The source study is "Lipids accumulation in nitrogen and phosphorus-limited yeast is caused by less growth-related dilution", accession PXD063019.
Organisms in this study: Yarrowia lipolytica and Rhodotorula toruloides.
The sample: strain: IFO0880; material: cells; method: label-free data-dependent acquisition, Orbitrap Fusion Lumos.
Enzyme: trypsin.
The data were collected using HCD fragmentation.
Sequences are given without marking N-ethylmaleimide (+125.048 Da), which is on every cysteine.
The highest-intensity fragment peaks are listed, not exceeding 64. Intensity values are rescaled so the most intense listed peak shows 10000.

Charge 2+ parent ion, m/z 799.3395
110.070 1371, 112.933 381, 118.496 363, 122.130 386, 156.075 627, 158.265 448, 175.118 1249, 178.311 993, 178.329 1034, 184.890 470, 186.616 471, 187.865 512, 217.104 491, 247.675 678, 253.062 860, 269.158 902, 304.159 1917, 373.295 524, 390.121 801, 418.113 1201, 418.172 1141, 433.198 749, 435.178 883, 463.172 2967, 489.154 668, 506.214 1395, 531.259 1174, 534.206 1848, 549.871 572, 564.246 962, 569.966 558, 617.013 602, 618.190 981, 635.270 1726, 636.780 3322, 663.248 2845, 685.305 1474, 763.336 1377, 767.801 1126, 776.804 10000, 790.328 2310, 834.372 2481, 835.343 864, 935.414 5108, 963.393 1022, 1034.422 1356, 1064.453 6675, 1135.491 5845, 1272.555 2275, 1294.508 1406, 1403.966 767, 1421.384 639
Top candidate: CPHAETAQAMEER - 99%
Mods: only the fixed ones
Calculated mass: 1596.6661 Da
Precursor error: -1.0 ppm
Matched intensity: 66%
Backbone bonds with an ion: 12 of 12
Measured neutral mass: 1596.664 Da
Peak annotations: 175.118 is y1; 304.159 is y2; 433.198 is y3; 564.246 is y4; 635.270 is y5; 763.336 is y6; 834.372 is y7; 935.414 is y8; 1064.453 is y9; 1135.491 is y10; 1272.555 is y11; 636.780 is y11^2; 685.305 is y12^2; 463.172 is b3; 534.206 is b4; 663.248 is b5; 835.343 is b7; 418.172 is b7^2; 963.393 is b8; 1034.422 is b9; 1294.508 is b11; 435.178 is a3; 506.214 is a4; 790.328 is precursor-H2O^2; 110.070 is imm. H